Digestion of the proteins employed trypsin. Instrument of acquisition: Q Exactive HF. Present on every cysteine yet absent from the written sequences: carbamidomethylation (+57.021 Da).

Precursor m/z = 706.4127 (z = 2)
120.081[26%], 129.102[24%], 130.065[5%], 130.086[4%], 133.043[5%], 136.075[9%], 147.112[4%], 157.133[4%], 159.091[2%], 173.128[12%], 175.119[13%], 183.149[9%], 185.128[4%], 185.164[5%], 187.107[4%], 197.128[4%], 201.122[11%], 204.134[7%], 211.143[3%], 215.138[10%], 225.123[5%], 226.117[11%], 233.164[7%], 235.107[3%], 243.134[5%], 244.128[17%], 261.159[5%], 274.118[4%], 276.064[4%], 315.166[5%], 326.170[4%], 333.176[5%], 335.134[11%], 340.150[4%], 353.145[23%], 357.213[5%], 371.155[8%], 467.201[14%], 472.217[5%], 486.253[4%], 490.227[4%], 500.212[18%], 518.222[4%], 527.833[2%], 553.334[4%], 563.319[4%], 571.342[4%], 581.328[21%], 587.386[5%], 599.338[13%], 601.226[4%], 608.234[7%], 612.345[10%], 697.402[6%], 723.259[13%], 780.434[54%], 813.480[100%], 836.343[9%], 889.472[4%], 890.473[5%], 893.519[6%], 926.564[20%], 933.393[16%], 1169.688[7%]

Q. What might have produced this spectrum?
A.
  ELDKLPEISVLR, confident, 99%

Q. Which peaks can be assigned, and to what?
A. y(1)+ = 175.119, y(5)+ = 587.386, y(7)+ = 813.480, y(8)+ = 926.564, y(9)++ = 527.833, y(10)+ = 1169.688, b(2)+ = 243.134, b(4)+ = 486.253, b(5)+ = 599.338, b(2)-H2O+ = 225.123, b(3)-H2O+ = 340.150, b(5)-H2O+ = 581.328, a(2)+ = 215.138, a(5)+ = 571.342, p-H2O++ = 697.402, internal-LDK = 357.213

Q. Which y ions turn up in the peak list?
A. y1, y5, y7, y8, y9 and y10.